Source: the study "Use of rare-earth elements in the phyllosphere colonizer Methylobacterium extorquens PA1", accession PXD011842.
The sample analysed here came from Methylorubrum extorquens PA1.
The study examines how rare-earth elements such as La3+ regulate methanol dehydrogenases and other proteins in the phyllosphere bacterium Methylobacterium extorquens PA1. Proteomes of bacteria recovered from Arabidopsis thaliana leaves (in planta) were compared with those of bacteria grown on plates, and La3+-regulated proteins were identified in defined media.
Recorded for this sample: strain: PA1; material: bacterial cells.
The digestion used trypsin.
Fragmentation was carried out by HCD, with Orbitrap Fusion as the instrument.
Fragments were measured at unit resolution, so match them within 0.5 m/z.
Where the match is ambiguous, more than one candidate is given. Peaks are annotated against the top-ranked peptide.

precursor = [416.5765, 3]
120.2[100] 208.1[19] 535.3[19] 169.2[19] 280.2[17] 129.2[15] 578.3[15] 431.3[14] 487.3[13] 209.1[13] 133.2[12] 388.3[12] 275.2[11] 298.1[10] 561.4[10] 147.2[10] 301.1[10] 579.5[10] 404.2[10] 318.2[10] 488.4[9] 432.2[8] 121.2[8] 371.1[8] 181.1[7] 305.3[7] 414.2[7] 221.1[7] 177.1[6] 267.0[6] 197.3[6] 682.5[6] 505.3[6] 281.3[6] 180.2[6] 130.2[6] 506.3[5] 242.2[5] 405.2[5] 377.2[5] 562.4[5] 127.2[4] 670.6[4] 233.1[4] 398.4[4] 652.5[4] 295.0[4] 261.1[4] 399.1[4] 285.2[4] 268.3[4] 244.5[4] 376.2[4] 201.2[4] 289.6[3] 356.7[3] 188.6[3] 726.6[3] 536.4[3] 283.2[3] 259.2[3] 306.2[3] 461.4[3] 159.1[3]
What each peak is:
147.2 → y1
318.2 → y2
431.3 → y3
578.3 → y4
129.2 → y1-H2O
301.1 → y2-NH3
561.4 → y4-NH3
208.1 → b2-H2O
404.2 → b4-H2O
120.2 → immonium F
562.4 → y4-NH3+i
Match: QPPVTFFLK(carb)K
Estimated probability: 90%
Mods: carbamylation on K9
Molecular formula: C61H94N14O14
Calculated mass: 1246.7074 Da
Matched intensity: 38%
Backbone bonds with an ion: 4 of 9
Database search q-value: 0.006
Source protein: Large ribosomal subunit protein uL11 (rplK, A9W8M0)
Residues: 73-82
Taxon: Methylorubrum extorquens
Measured neutral mass: 1246.708 Da
Order taken from the database: Q1-F6